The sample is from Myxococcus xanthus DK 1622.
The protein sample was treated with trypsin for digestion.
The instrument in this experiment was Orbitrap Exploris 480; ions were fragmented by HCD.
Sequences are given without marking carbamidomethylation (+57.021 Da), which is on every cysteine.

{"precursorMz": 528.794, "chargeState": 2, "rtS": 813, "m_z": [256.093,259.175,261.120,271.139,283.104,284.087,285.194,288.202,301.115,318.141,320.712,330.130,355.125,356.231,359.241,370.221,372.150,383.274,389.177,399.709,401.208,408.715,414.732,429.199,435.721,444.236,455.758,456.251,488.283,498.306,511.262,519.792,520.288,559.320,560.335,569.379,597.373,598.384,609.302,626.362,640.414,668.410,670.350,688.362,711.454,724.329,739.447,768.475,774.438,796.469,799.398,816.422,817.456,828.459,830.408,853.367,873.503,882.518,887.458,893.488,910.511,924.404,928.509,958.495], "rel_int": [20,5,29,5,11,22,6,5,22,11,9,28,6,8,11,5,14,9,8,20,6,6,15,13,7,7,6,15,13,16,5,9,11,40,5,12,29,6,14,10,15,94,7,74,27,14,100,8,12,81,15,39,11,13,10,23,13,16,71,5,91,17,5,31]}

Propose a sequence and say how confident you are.
LLRDVAAGNQ (99%)

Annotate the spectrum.
mz,ion
261.12,y2
301.12,y3-NH3
318.14,y3
372.15,y4-NH3
383.27,b3
389.18,y4
455.76,b9^2
498.31,b4
519.79,p-H2O^2
569.38,a5
597.37,b5
640.41,a6
668.41,b6
711.45,a7
739.45,b7
768.48,a8
796.47,b8
830.41,y8
882.52,a9
893.49,b9-NH3
910.51,b9

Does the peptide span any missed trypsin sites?
The sequence shows 1: after R3.

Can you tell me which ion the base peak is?
m/z 739.447 corresponds to b7, i.e. the first 7 residues (LLRDVAA), charge 1+.

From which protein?
Acetyl-coenzyme A synthetase (acsA, Q1D984), residues 627 to 636.